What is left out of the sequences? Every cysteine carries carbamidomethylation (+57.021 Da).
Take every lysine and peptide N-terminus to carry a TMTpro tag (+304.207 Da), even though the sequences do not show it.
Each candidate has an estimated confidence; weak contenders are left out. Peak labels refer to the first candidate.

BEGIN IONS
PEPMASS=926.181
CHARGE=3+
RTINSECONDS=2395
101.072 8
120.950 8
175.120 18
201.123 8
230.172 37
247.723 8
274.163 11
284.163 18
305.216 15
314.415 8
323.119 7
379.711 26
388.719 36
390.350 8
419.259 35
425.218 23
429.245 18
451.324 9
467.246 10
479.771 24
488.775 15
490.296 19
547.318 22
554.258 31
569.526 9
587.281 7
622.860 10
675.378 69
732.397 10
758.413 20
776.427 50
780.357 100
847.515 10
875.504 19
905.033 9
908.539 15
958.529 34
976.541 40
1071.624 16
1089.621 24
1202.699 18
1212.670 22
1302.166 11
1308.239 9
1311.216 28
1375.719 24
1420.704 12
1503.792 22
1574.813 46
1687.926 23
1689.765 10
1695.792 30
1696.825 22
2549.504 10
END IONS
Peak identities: 175.120 y1+, 425.218 y3+, 554.258 y4+, 780.357 y6+, 1212.670 y7+, 1375.719 y8+, 1503.792 y9+, 1574.813 y10+, 1687.926 y11+, 419.259 b1+, 490.296 b2+, 547.318 b3+, 675.378 b4+, 776.427 b5+, 875.504 b6+, 976.541 b7+, 1089.621 b8+, 1202.699 b9+, 758.413 b5-H2O+, 958.529 b7-H2O+, 1071.624 b8-H2O+, 201.123 int TV, 101.072 immonium Q, 305.216 tag ion
Ranking:
- NAGQTVTIIAQYKPEEYSR (99%)
Calculated monoisotopic mass: 2775.5052 Da
Matched intensity: 61%
Cleavages seen: 16 of 18
From protein: Disks large homolog 4 (Dlg4, Q62108)
Protein positions: 381-399
Organism: Mus musculus

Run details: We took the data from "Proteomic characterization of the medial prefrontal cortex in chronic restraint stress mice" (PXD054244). Sample origin: Mus musculus. The sample: material: medial prefrontal cortex. Protease for the digest: trypsin. The instrument used was Orbitrap Fusion Lumos.